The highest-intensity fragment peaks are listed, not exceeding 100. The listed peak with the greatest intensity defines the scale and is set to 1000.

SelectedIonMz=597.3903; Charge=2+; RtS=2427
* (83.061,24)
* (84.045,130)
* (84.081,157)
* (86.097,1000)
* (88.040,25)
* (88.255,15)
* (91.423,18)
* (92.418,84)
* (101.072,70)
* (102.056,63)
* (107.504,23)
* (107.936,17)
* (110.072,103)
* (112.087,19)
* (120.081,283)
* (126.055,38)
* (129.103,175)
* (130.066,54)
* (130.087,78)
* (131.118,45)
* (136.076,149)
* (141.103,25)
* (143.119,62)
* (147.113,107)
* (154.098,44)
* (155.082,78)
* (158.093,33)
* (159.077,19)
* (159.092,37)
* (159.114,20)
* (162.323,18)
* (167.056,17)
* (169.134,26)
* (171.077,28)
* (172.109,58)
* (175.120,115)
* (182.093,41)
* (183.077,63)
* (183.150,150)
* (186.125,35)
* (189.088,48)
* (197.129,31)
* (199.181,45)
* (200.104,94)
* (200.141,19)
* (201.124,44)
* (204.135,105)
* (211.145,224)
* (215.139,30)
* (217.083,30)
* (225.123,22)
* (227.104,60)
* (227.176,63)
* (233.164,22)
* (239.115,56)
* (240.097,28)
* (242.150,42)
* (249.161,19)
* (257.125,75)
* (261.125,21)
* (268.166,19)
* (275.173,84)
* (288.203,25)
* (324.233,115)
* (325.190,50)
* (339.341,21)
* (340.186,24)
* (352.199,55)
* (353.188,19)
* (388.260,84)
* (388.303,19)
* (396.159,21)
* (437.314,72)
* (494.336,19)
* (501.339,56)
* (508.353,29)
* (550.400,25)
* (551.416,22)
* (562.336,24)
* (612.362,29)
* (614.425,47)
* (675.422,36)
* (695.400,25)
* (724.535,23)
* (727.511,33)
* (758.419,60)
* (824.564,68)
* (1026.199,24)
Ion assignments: 84.045 imm Q-NH3, 84.081 imm K-NH3, 86.097 imm L/I, 101.072 a1, 129.103 y1-H2O, 130.087 y1-NH3, 147.113 y1, 172.109 a2, 182.093 b2-H2O, 183.077 b2-NH3, 186.125 y2-H2O, 200.104 b2, 204.135 y2, 239.115 b3-H2O, 240.097 b3-NH3, 242.150 int(AGL), 257.125 b3, 268.166 int(GLP), 275.173 y3, 352.199 b4-H2O, 388.260 y4, 437.314 int(LPLI), 501.339 y5, 550.400 int(PLIIL), 562.336 b6-H2O, 614.425 y6, 675.422 b7-H2O, 727.511 y7, 824.564 y8
ID: QAGLPLIILAGK
Conf.: secure
Modified residues: none; Molecular formula: C56H100N14O14; Calculated mass: 1192.7543 Da; Cleavages seen: 10 of 11; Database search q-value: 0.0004; From protein: Cytoplasmic aconitate hydratase (ACO1, H0V1M9); Protein positions: 761-772; Species: Cavia porcellus; Neutral mass: 1192.766 Da

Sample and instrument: Species listed for the study: Rattus norvegicus and Cavia porcellus. Digest: trypsin. The measurements used Q Exactive as the mass spectrometer and HCD for fragmentation.